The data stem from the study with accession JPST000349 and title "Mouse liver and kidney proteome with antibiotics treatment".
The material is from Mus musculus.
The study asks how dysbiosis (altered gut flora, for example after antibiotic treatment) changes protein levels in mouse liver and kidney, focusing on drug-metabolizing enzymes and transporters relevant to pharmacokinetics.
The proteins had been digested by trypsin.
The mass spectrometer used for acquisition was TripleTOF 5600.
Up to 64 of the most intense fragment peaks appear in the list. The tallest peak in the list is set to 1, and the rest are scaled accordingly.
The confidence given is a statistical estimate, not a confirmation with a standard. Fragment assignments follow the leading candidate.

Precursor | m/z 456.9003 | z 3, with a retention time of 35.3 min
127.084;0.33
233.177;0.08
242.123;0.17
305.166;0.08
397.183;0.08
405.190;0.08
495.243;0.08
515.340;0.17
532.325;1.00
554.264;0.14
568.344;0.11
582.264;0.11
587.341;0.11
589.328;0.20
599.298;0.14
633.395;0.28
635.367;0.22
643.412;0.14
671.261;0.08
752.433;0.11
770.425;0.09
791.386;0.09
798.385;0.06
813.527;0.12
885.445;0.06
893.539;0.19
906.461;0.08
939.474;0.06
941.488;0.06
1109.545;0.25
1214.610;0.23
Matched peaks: -
Peptide candidates: unidentified
Observed mass: 1367.679 Da